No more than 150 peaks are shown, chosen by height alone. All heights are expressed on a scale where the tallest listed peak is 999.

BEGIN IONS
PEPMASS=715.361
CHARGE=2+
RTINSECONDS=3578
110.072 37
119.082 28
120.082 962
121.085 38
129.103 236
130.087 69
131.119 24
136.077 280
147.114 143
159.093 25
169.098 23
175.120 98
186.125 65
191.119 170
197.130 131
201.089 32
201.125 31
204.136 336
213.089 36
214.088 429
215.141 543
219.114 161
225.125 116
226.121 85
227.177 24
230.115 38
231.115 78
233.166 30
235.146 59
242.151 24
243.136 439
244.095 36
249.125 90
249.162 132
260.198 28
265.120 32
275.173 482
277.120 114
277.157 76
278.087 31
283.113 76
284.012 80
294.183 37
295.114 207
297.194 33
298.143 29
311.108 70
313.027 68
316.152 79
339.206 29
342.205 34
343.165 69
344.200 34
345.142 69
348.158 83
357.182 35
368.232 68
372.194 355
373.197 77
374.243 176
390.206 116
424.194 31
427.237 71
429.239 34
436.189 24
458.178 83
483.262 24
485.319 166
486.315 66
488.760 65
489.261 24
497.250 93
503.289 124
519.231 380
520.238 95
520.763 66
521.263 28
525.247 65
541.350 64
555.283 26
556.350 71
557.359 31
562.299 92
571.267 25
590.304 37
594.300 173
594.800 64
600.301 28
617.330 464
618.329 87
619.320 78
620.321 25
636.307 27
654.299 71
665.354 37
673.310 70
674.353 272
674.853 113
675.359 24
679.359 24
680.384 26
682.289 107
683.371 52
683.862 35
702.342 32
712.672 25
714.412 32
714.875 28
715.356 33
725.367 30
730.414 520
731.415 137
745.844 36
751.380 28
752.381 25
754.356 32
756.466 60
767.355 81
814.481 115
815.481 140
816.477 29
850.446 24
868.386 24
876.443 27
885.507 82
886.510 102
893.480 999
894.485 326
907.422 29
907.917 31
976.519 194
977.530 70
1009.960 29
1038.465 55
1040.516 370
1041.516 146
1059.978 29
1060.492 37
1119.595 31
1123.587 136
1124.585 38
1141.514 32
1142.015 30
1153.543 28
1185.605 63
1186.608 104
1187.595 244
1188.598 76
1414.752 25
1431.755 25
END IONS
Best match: ELFM(+15.99)YLNEVAGK
Probability correct: 99%
Explained intensity: 65%
Bonds covered: 10 of 11
Protein match: Argininosuccinate synthase (ASS1, P00966)
Precursor neutral mass: 1428.707 Da
Order not fixed by the main ion series: E1-L2
Labelled peaks: 147.114 -> y1+ | 204.136 -> y2+ | 275.173 -> y3+ | 374.243 -> y4+ | 503.289 -> y5+ | 617.330 -> y6+ | 730.414 -> y7+ | 893.480 -> y8+ | 1040.516 -> y9+ | 520.763 -> y9++ | 1187.595 -> y10+ | 594.300 -> y10++ | 243.136 -> b2+ | 390.206 -> b3+ | 129.103 -> y1-H2O+ | 130.087 -> y1-NH3+ | 186.125 -> y2-H2O+ | 600.301 -> y6-NH3+ | 976.519 -> y9-CH4SO+ | 488.760 -> y9-CH4SO++ | 1123.587 -> y10-CH4SO+ | 562.299 -> y10-CH4SO++ | 225.125 -> b2-H2O+ | 372.194 -> b3-H2O+ | 519.231 -> b4-H2O+ | 636.307 -> b5-CH4SO+ | 1038.465 -> b8-H2O+ | 215.141 -> a2+ | 715.356 -> p++ | 244.095 -> int. NE | 249.162 -> int. YL-CO | 277.157 -> int. YL | 283.113 -> int. M(+15.99)Y-CO | 295.114 -> int. FM(+15.99) | 311.108 -> int. M(+15.99)Y | 343.165 -> int. NEV | 357.182 -> int. LNE | 424.194 -> int. M(+15.99)YL | 458.178 -> int. FM(+15.99)Y | 571.267 -> int. LFM(+15.99)Y | 120.082 -> imm(F) | 136.077 -> imm(Y) | 121.085 -> imm(F) 13C | 373.197 -> b3-H2O+ 13C | 489.261 -> y9-CH4SO++ 13C | 520.238 -> b4-H2O+ 13C | 521.263 -> y9++ 13C | 594.800 -> y10++ 13C | 618.329 -> y6+ 13C | 731.415 -> y7+ 13C | 894.485 -> y8+ 13C | 977.530 -> y9-CH4SO+ 13C | 1041.516 -> y9+ 13C | 1124.585 -> y10-CH4SO+ 13C | 1188.598 -> y10+ 13C

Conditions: Taxonomy: Homo sapiens. Fragmented by HCD.